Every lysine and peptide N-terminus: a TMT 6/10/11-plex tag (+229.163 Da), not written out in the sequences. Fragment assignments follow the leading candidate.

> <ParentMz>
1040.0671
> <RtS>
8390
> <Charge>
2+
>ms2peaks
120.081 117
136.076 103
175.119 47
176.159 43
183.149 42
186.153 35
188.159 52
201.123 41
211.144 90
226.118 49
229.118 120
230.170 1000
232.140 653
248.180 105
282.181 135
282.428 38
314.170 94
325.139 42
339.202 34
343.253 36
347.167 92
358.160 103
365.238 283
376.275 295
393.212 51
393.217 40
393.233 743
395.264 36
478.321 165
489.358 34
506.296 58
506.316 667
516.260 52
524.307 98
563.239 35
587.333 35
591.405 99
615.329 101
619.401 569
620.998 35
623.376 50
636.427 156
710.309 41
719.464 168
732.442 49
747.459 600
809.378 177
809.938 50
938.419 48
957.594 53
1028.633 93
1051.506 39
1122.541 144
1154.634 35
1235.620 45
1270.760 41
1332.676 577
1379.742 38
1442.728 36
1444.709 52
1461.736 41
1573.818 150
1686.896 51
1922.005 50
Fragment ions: imm(F) 120.081 | imm(Y) 136.076 | y1 175.119 | PI-CO internal 183.149 | EV-CO internal 201.123 | PI internal 211.144 | QP internal 226.118 | EV internal 229.118 | cleaved tag 230.170 | y2 232.140 | PIA internal 282.181 | ALE internal 314.170 | LQP internal 339.202 | y3 347.167 | a1 365.238 | b1 393.233 | PIAL internal 395.264 | a2 478.321 | b2 506.316 | PIALE internal 524.307 | y5 563.239 | a3 591.405 | b3 619.401 | PIALEV internal 623.376 | y6 710.309 | a4 719.464 | b4 747.459 | y7 809.378 | y8 938.419 | b6 957.594 | b7 1028.633 | y9 1051.506 | y10 1122.541 | y11 1235.620 | b9 1270.760 | y12 1332.676 | y13-H2O 1442.728 | y14 1573.818 | y15 1686.896
Candidates, best first:
#1 YLLQPIALEVFSEDGR: 99%
PTMs: only the fixed ones
Formula: C93[13C]4H152N21[15N]O28
Theoretical neutral mass: 2078.1251 Da
Precursor error: -2.6 ppm
Bonds covered: 14 of 15
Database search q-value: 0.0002
Protein: Blue cheese (bchs, Q9VML2)
Protein positions: 2563-2578
Taxon: Drosophila melanogaster

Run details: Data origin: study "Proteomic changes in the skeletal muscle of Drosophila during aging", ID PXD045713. Biological source: Drosophila melanogaster. Experimental condition: run type: fraction series; strain: w1118; material: thorax (skeletal muscle), male; mixed conditions: age 1 week and 8 weeks; fraction: 8. The digestion used trypsin. Peptides were fragmented with HCD and the spectra were recorded on Orbitrap Fusion.